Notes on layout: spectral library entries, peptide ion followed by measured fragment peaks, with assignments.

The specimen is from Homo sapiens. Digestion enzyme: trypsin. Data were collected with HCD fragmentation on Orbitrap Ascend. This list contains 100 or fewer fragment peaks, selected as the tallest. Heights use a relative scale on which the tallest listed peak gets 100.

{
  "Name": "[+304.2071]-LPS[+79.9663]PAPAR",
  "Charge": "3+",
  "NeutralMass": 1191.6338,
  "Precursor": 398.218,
  "peaks": [[139.086, 4], [141.102, 10, "internal PA-CO"], [155.070, 1], [157.108, 1, "y1-H2O"], [158.092, 5, "y1-NH3"], [167.081, 32], [168.101, 1], [169.097, 6, "internal PA"], [172.108, 9, "y3++"], [175.119, 35, "y1"], [182.117, 1], [184.073, 4], [186.112, 3], [186.123, 4], [187.107, 1], [195.076, 8], [199.144, 13], [200.128, 3], [213.159, 12], [229.129, 5, "y2-NH3"], [230.171, 2], [236.139, 19], [237.063, 1, "internal PS[+79.9663]-CO"], [238.118, 2], [241.191, 2], [246.156, 7, "y2"], [248.193, 2], [252.120, 2], [256.140, 1], [256.152, 2, "y5++"], [264.134, 2], [265.058, 3, "internal PS[+79.9663]"], [266.113, 2], [278.693, 1], [283.176, 3], [304.209, 1], [304.230, 4], [304.661, 2], [305.214, 25, "cleaved tag"], [307.176, 1], [325.198, 4, "y3-H2O"], [326.182, 19, "y3-NH3"], [326.718, 1], [327.219, 32], [335.171, 1], [341.216, 7], [343.208, 64, "y3"], [365.559, 1, "precursor-H3PO4+++"], [380.205, 1], [389.300, 1], [390.303, 33, "a1"], [414.245, 35, "y4"], [417.295, 3], [418.298, 100, "b1"], [420.241, 3], [424.229, 1], [451.320, 1], [511.298, 13, "y5"], [565.309, 2], [578.304, 5], [580.319, 4, "y6-H3PO4"], [584.373, 20, "b3-H3PO4"], [590.304, 2], [608.314, 46], [677.372, 10, "y7-H3PO4"], [752.462, 1, "b5-H3PO4"]]
}
Posterior probability: 99%

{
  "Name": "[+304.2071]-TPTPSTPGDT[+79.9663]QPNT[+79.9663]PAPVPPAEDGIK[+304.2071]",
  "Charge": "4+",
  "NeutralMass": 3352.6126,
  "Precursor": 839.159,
  "peaks": [[141.102, 5, "internal PA-CO"], [167.081, 3], [169.097, 6, "internal PA"], [169.133, 14, "internal PV-CO"], [181.097, 2], [195.113, 3, "internal PP"], [197.128, 2, "internal PV"], [212.103, 2, "internal PN"], [230.170, 3], [252.134, 3], [266.150, 7, "internal PAP"], [268.129, 3], [270.108, 2, "internal PGD"], [295.140, 8], [298.140, 3, "internal PAE"], [305.213, 2, "cleaved tag"], [337.223, 4], [353.145, 4], [362.235, 2], [365.218, 4, "internal PAPV"], [367.197, 2], [392.192, 2], [393.116, 6, "internal PNT[+79.9663]"], [395.192, 10, "internal PPAE"], [406.262, 20, "b1"], [413.166, 3, "internal PAED"], [420.260, 2], [448.255, 3], [450.317, 2], [451.320, 40, "y1"], [463.229, 5], [470.189, 1, "internal PAEDG"], [481.203, 6], [508.291, 2, "y7-H2O++"], [510.219, 11, "internal PPAED"], [517.296, 8, "y7++"], [533.212, 4], [556.817, 6, "y8-H2O++"], [560.337, 1], [561.206, 9, "internal PNT[+79.9663]PA"], [564.404, 5, "y2"], [565.320, 4], [565.822, 100, "y8++"], [567.240, 6, "internal PPAEDG"], [576.368, 2, "a3"], [579.180, 2, "internal PGDT[+79.9663]Q"], [586.351, 3, "b3-H2O"], [604.363, 24, "b3"], [621.425, 17, "y3"], [652.330, 7], [659.351, 13], [680.324, 5], [729.332, 3], [736.452, 10, "y4"], [757.327, 8], [770.436, 3, "b5-H2O"], [775.335, 4], [788.447, 7, "b5"], [790.417, 3], [790.474, 2], [823.905, 1], [832.415, 2], [845.457, 2], [847.482, 2, "y5-H2O"], [861.499, 3, "a6"], [865.494, 6, "y5"], [871.484, 8, "b6-H2O"], [873.312, 6], [889.494, 33, "b6"], [936.531, 6, "y6"], [943.424, 2], [964.436, 2], [965.441, 2], [969.503, 3], [973.509, 2], [974.515, 2], [975.518, 3], [976.519, 3], [1015.580, 1, "y7-H2O"], [1033.584, 12, "y7"], [1041.403, 4], [1043.568, 2, "b8"], [1112.628, 2, "y8-H2O"], [1130.637, 19, "y8"], [1139.381, 3], [1139.544, 1], [1158.596, 3, "b9"], [1237.524, 4], [1241.637, 3, "b10-H3PO4"], [1326.769, 2, "y10"], [1333.669, 2], [1335.500, 2], [1341.701, 1], [1351.681, 3], [1369.692, 22, "b11-H3PO4"], [1449.649, 1, "b11-H2O"], [1467.664, 4, "b11"], [1663.828, 2], [1678.765, 1, "b13"], [1761.801, 2, "b14-H3PO4"]]
}
Posterior probability: 99%

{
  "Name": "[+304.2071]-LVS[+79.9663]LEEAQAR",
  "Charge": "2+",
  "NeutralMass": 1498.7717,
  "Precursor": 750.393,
  "peaks": [[120.081, 2], [136.076, 1], [175.119, 7, "y1"], [177.102, 1], [229.129, 1, "y2-NH3"], [230.170, 3], [233.179, 1], [246.155, 1, "y2"], [305.214, 3, "cleaved tag"], [374.236, 2], [390.306, 2, "a1"], [418.298, 5, "b1"], [445.251, 5, "y4"], [451.320, 3], [517.368, 3, "b2"], [548.374, 2], [562.352, 2], [574.294, 4, "y5"], [586.387, 4, "b3-H3PO4"], [590.312, 1], [692.353, 2], [692.399, 5], [699.473, 1, "b4-H3PO4"], [701.357, 22], [701.405, 100, "precursor-H3PO4++"], [703.337, 1, "y6"], [710.362, 6], [710.410, 22], [790.500, 3], [812.405, 2], [816.421, 4, "y7"], [828.515, 2, "b5-H3PO4"], [881.428, 1], [885.439, 3, "y8-H3PO4"], [957.557, 4, "b6-H3PO4"], [984.508, 5, "y9-H3PO4"], [1028.592, 2, "b7-H3PO4"], [1071.639, 1], [1097.590, 1], [1128.523, 1], [1156.651, 2, "b8-H3PO4"], [1223.644, 3], [1226.663, 1], [1227.682, 1, "b9-H3PO4"], [1229.663, 2], [1239.674, 3], [1240.569, 2], [1240.669, 11], [1241.566, 3], [1241.665, 12], [1244.579, 2], [1244.681, 7], [1245.581, 2], [1246.588, 2], [1246.690, 9], [1247.683, 12], [1258.673, 2], [1265.695, 2]]
}
Posterior probability: 99%

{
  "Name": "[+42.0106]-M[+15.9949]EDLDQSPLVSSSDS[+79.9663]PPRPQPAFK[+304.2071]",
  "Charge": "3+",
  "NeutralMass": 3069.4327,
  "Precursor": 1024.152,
  "peaks": [[148.042, 4], [157.097, 3], [162.058, 8, "a1"], [183.149, 9, "internal PL-CO"], [190.053, 100, "b1"], [198.087, 4, "internal QS-H2O"], [199.071, 4], [211.144, 5, "internal PL"], [216.097, 4, "internal QS"], [227.066, 4, "internal ED-H2O"], [230.170, 4], [244.093, 8, "internal DQ"], [245.076, 9, "internal ED"], [255.097, 3, "b2-CH4SO"], [294.144, 4], [298.176, 7, "internal SPL"], [305.214, 4, "cleaved tag"], [310.212, 3, "internal PLV"], [313.113, 3, "internal DQS-H2O"], [319.096, 6, "b2"], [331.125, 9, "internal DQS"], [340.150, 3, "internal EDL-H2O"], [351.214, 3, "internal PPR"], [357.176, 6, "internal LDQ"], [358.162, 5, "internal EDL"], [370.124, 9, "b3-CH4SO"], [397.244, 5, "internal SPLV"], [409.172, 5], [416.112, 6, "b3-H2O"], [426.197, 3], [434.122, 50, "b3"], [444.208, 3, "internal LDQS"], [451.320, 9, "y1"], [455.176, 3], [541.261, 4], [547.206, 15, "b4"], [583.236, 3], [598.388, 5, "y2"], [601.246, 4], [622.318, 3], [622.876, 4, "y8++"], [640.329, 3], [662.894, 3, "y9-NH3++"], [663.392, 3, "y9-NH3++ 13C"], [670.902, 3], [671.401, 78, "y9++"], [688.278, 2], [705.913, 17, "y10-H3PO4++"], [714.917, 3], [754.900, 6, "y10++"], [755.355, 4], [763.426, 4, "y11-H3PO4++"], [763.927, 5, "y11-H3PO4++ 13C"], [766.478, 16, "y4"], [806.942, 6, "y12-H3PO4++"], [812.415, 2, "y11++"], [841.303, 3], [842.387, 4], [850.458, 10, "y13-H3PO4++"], [855.931, 4, "y12++"], [859.312, 4, "b7-H2O"], [877.323, 9, "b7"], [884.968, 3], [885.471, 5], [893.473, 3], [893.973, 34, "y14-H3PO4++"], [899.450, 5, "y13++"], [902.977, 5], [942.961, 25, "y14++"], [943.518, 6], [944.021, 9], [991.524, 4], [991.601, 8], [992.495, 7, "y15++"], [1000.050, 3, "y16-H3PO4++"], [1000.555, 4, "y16-H3PO4++ 13C"], [1048.575, 27, "y17-H3PO4++"], [1057.578, 4], [1083.086, 3], [1092.091, 22, "y18-H3PO4++"], [1097.565, 17, "y17++"], [1101.100, 3], [1132.072, 2, "y18-H2O++"], [1141.081, 13, "y18++"], [1147.607, 2], [1180.662, 5], [1185.672, 3], [1186.673, 5], [1187.681, 6], [1196.605, 2, "y19-NH3++"], [1205.128, 4], [1213.635, 8, "y20-H3PO4++"], [1263.126, 6], [1341.796, 31, "y9"], [1625.807, 3], [1630.821, 3], [1631.824, 3], [1786.942, 3, "y14-H3PO4"], [1936.014, 4], [1941.025, 4]]
}
Posterior probability: 99%

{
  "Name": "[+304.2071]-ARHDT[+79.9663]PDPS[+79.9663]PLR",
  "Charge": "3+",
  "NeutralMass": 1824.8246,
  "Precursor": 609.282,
  "peaks": [[157.108, 1, "y1-H2O"], [158.092, 2, "y1-NH3"], [167.081, 4], [175.119, 17, "y1"], [183.149, 1], [195.076, 3], [230.170, 1], [253.093, 1, "internal HD"], [266.679, 2, "b2++"], [335.208, 4, "b3++"], [343.722, 3], [356.730, 2], [368.228, 1, "y3-NH3"], [383.717, 3, "b4-H2O++"], [384.210, 2, "b4-NH3++"], [385.255, 21, "y3"], [392.221, 1], [392.722, 19, "b4++"], [401.728, 1], [412.246, 4], [425.728, 4], [433.741, 3], [434.241, 81, "b5-H3PO4++"], [443.246, 2], [451.319, 4], [462.251, 2], [465.244, 1], [482.272, 5], [483.229, 2, "b5++"], [490.331, 2], [504.288, 3], [513.294, 1], [515.326, 1, "b2-NH3"], [518.269, 2], [521.318, 1], [529.289, 1], [531.276, 4], [531.767, 4], [532.352, 3, "b2"], [533.318, 4], [534.303, 2], [537.960, 5], [539.779, 3], [540.245, 1], [540.281, 48, "b7-H3PO4++"], [540.317, 1], [543.628, 3], [543.925, 1], [543.964, 55], [549.286, 14], [549.967, 15], [551.272, 1], [551.329, 100, "y5-H3PO4"], [559.283, 2], [560.287, 28], [569.290, 3], [569.340, 8], [570.619, 2], [576.623, 27, "precursor-H3PO4+++"], [580.264, 1, "b7-H2O++"], [582.628, 3], [589.228, 1], [589.269, 25, "b7++"], [623.318, 10], [632.324, 2], [649.305, 10, "y5"], [672.306, 5, "b9-H3PO4++"], [700.329, 3], [706.339, 1], [707.340, 3], [710.348, 2], [712.355, 2], [713.356, 2], [725.869, 1], [726.370, 1], [728.384, 2], [734.872, 3], [735.374, 4], [736.880, 2], [737.381, 3], [737.883, 4], [744.379, 1], [763.408, 17, "y7-H3PO4"], [781.418, 1], [846.444, 5], [861.383, 4, "y7"], [864.455, 2], [867.475, 2, "b5-H3PO4"], [918.419, 4], [919.416, 4], [922.431, 2], [923.433, 2], [924.435, 4], [944.424, 2, "y8-H3PO4"], [958.426, 2], [963.441, 2], [964.446, 2], [1079.551, 1, "b7-H3PO4"]]
}
Posterior probability: 99%